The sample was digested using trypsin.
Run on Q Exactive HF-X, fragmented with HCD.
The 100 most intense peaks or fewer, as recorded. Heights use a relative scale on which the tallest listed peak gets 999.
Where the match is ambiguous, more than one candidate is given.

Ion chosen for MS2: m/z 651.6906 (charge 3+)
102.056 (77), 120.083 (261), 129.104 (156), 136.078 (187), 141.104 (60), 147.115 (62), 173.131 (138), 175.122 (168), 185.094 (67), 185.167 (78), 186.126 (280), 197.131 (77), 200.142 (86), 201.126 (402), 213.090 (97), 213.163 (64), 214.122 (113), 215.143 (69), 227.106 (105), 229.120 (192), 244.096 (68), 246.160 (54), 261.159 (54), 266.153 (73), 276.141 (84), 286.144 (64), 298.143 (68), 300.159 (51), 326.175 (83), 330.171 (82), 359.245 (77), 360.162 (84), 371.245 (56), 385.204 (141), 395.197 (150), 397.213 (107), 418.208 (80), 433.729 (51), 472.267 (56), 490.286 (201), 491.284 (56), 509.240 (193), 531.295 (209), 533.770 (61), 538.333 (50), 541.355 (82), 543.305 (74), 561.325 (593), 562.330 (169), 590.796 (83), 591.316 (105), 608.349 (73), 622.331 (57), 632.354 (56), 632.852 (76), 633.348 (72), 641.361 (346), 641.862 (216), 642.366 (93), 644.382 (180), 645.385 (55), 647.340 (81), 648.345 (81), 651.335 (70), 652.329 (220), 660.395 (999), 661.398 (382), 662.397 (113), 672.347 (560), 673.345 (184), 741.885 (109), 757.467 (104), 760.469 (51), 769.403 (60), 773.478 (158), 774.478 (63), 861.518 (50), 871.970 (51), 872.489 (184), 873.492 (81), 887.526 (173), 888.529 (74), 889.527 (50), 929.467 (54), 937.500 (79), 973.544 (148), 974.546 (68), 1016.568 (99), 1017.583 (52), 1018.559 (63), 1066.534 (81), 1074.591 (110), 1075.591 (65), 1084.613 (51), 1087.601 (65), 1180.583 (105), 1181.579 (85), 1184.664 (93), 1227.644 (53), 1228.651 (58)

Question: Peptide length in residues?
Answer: The peptide has 18 residues.

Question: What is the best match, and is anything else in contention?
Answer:
  KM[Oxidation]PVAEPPAENIVAMIAR, 0.99

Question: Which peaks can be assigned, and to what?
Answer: imm. E at 102.056, y1 at 175.122, int IV-CO at 185.167, int PV at 197.131, int IV at 213.163, int EP at 227.106, int EN at 244.096, y2 at 246.160, int PPA at 266.153, b2 at 276.141, int AEP at 298.143, int VAE at 300.159, y3 at 359.245, b7++ at 385.204, int AEPP at 395.197, int PVAE at 397.213, b8++ at 433.729, b4 at 472.267, y4 at 490.286, y4 isotope at 491.284, int PPAEN at 509.240, b10++ at 533.770, b5 at 543.305, y5 at 561.325, y5 isotope at 562.330, b11++ at 590.796, b6-CH4SO at 608.349, int PPAENI at 622.331, y12-H2O++ at 632.354, y12-NH3++ at 632.852, y12-NH3++ isotope at 633.348, y12++ at 641.361, y12++ isotope at 641.862, y12++ 2nd isotope at 642.366, b12++ at 647.340, y6 at 660.395, y6 isotope at 661.398, y6 2nd isotope at 662.397, b6 at 672.347, b6 isotope at 673.345, b7 at 769.403, y7 at 773.478, y7 isotope at 774.478, b9-CH4SO at 873.492, y8 at 887.526, y8 isotope at 888.529, y8 2nd isotope at 889.527, b9 at 937.500, y9 at 1016.568, b10 at 1066.534, y10 at 1087.601, b11 at 1180.583, b11 isotope at 1181.579, y11 at 1184.664
Likely co-fragmented peptide: DLTTDLIINER/2 at m/z 651.86, with b2 at 229.120, b3 at 330.171, y3 at 418.208, y4 at 531.295, y5 at 644.382, y6 at 757.467, y8 at 973.544, y9 at 1074.591